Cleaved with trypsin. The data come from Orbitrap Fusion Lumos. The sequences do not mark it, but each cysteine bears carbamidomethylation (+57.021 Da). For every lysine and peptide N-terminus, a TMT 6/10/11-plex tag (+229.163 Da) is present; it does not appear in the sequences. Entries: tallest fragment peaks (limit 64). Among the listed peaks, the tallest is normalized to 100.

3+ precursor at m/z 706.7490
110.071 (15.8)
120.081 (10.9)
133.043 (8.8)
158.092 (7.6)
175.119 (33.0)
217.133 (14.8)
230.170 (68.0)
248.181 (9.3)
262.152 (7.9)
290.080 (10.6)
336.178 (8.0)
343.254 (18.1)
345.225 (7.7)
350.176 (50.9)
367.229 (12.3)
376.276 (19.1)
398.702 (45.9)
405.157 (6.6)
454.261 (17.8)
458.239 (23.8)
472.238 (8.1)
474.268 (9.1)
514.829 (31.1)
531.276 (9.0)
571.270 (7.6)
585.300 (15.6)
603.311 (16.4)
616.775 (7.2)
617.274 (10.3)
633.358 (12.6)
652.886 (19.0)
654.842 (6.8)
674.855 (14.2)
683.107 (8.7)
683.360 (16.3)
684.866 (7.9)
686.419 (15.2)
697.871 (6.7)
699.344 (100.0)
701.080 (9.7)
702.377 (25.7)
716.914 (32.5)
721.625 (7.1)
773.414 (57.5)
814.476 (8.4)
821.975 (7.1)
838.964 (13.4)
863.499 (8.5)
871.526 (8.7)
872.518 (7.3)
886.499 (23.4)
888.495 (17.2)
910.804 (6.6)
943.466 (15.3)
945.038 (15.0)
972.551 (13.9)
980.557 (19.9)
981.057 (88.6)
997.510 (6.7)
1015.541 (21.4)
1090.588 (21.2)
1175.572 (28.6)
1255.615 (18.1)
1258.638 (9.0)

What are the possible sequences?
LVGGKDFEQPLTISR
Match probability: 99%
Next best: n/a

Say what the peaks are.
175.12 = y1, 262.15 = y2, 686.42 = y6, 814.48 = y7, 1090.59 = y9, 603.31 = y10^2+, 838.96 = y13^2+, 888.50 = y14^2+, 343.25 = b1, 514.83 = b6^2+, 652.89 = b8^2+, 716.91 = b9^2+, 821.98 = b11^2+, 158.09 = y1-NH3, 863.50 = b12-H2O^2+, 701.08 = parent-NH3^3+, 120.08 = immonium F, 230.17 = cleaved tag